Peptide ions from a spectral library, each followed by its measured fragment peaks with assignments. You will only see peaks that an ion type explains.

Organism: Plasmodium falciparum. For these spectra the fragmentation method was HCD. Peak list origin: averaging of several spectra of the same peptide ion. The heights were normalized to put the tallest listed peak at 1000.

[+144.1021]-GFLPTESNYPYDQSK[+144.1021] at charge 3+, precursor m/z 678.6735
(136.076, 1000) (Y immonium)
(145.109, 168) (tag ion)
(181.098, 46) (PT-H2O internal)
(183.150, 30) (LP-CO internal)
(199.108, 38) (PT internal)
(202.083, 67) (SN internal)
(202.130, 51) (b1)
(211.145, 27) (LP internal)
(233.129, 202) (YP-CO internal)
(244.094, 45) (DQ internal)
(261.124, 81) (YP internal)
(291.216, 389) (y1)
(321.206, 53) (a2)
(349.201, 265) (b2)
(376.152, 90) (PYD internal)
(378.249, 270) (y2)
(434.290, 200) (a3)
(441.230, 198) (y6++)
(462.285, 805) (b3)
(488.298, 75) (y3-H2O)
(489.281, 194) (y3-NH3)
(506.308, 219) (y3)
(522.763, 37) (y7++)
(529.227, 63) (PTESN internal)
(604.310, 31) (y4-NH3)
(621.335, 307) (y4)
(642.375, 129) (b5-H2O)
(692.292, 44) (PTESNY internal)
(771.421, 36) (b6-H2O)
(784.399, 208) (y5)
(789.430, 137) (b6)
(858.451, 91) (b7-H2O)
(876.461, 57) (b7)
(881.452, 634) (y6)
(972.495, 63) (b8-H2O)
(990.507, 195) (b8)
(1044.514, 33) (y7)
P(correct): 0.99

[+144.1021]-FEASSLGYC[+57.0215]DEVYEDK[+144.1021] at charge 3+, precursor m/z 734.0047
(102.055, 64) (E immonium)
(133.043, 201) (C(cam) immonium)
(136.076, 922) (Y immonium)
(145.109, 186) (tag ion)
(173.129, 33) (SL-CO internal)
(183.113, 34) (SL-H2O internal)
(193.098, 93) (GY-CO internal)
(201.124, 60) (SL internal)
(217.083, 44) (DE-CO internal)
(221.093, 36) (GY internal)
(229.119, 34) (EV internal)
(245.078, 126) (DE internal)
(258.145, 38) (SLG internal)
(276.066, 232) (C[+57.0215]D internal)
(291.216, 1000) (y1)
(292.179, 70) (b1)
(387.098, 33) (C[+57.0215]DE-H2O internal)
(405.109, 189) (C[+57.0215]DE internal)
(406.243, 357) (y2)
(421.222, 128) (b2)
(439.129, 50) (YC[+57.0215]D internal)
(492.259, 275) (b3)
(517.276, 132) (y3-H2O)
(535.287, 292) (y3)
(561.281, 119) (b4-H2O)
(579.292, 185) (b4)
(638.330, 40) (a5)
(648.314, 336) (b5-H2O)
(666.324, 231) (b5)
(698.350, 650) (y4)
(751.414, 43) (a6)
(761.400, 230) (b6-H2O)
(779.409, 96) (b6)
(797.420, 159) (y5)
(818.419, 61) (b7-H2O)
(836.430, 455) (b7)
(908.451, 38) (y6-H2O)
(926.463, 54) (y6)
(971.499, 55) (a8)
(999.494, 66) (b8)
(1041.489, 75) (y7)
(1201.522, 34) (y8)
P(correct): 0.99

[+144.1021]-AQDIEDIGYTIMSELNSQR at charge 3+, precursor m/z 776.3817
(136.075, 711) (Y immonium)
(145.108, 65) (tag ion)
(175.118, 172) (y1)
(187.144, 116) (TI-CO internal)
(199.071, 38) (SE-H2O internal)
(201.123, 67) (DI-CO internal)
(215.139, 110) (TI internal)
(216.097, 43) (SQ internal)
(217.081, 50) (SE internal)
(228.133, 48) (LN internal)
(229.118, 41) (DI internal)
(243.134, 51) (IE internal)
(244.092, 58) (QD internal)
(245.076, 64) (ED internal)
(247.107, 88) (YT-H2O internal)
(265.118, 51) (YT internal)
(286.151, 40) (y2-NH3)
(303.177, 50) (y2)
(304.129, 225) (GYT-H2O internal)
(322.139, 71) (GYT internal)
(344.204, 64) (b2)
(357.176, 68) (QDI internal)
(373.182, 38) (y3-NH3)
(390.208, 97) (y3)
(408.696, 41) (y7-NH3++)
(459.232, 463) (b3)
(487.224, 63) (y4-NH3)
(504.251, 197) (y4)
(572.315, 296) (b4)
(617.337, 238) (y5)
(701.358, 203) (b5)
(746.378, 162) (y6)
(798.373, 50) (b6-H2O)
(815.392, 67) (y7-H2O)
(816.385, 1000) (b6)
(833.410, 538) (y7)
(901.473, 39) (a7)
(929.470, 287) (b7)
(946.438, 40) (y8-H2O)
(947.427, 64) (y8-NH3)
(964.450, 570) (y8)
(986.490, 432) (b8)
(1077.533, 161) (y9)
(1149.553, 52) (b9)
(1178.581, 110) (y10)
(1232.591, 107) (b10-H2O)
P(correct): 0.99